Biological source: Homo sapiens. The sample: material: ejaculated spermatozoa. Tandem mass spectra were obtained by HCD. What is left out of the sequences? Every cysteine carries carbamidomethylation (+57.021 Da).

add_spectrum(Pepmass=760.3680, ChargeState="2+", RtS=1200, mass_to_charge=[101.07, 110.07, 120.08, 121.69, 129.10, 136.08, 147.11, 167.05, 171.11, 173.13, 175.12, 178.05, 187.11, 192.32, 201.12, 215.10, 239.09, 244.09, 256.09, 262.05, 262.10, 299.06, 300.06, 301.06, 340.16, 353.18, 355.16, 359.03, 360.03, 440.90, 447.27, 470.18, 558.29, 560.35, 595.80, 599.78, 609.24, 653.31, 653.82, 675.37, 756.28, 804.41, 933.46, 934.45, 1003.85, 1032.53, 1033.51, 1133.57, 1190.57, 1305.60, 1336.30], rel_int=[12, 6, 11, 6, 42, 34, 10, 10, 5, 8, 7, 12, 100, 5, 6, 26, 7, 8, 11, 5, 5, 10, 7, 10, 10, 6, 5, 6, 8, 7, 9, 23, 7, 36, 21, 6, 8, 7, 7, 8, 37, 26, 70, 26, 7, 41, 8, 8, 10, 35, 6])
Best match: DVDGTVEEDLGKSR
Est. probability: 99%
Calculated mass: 1518.7162 Da | Bonds covered: 10 of 13 | Source protein: Endoplasmin (HSP90B1, P14625) | Observed mass: 1518.721 Da | Order not fixed by the main ion series: D1-V2, G11-S13
Peak assignments:
187.11 a2
933.46 y8
1032.53 y9
560.35 y5
1305.60 y12
804.41 y7
215.10 b2
470.18 b5-H2O
595.80 y11 2+
447.27 y4
675.37 y6
1133.57 y10
173.13 int. TV-CO
653.82 y12 2+ 13C
653.31 y12 2+
175.12 y1
558.29 y10-H2O 2+
201.12 int. TV
171.11 int. LG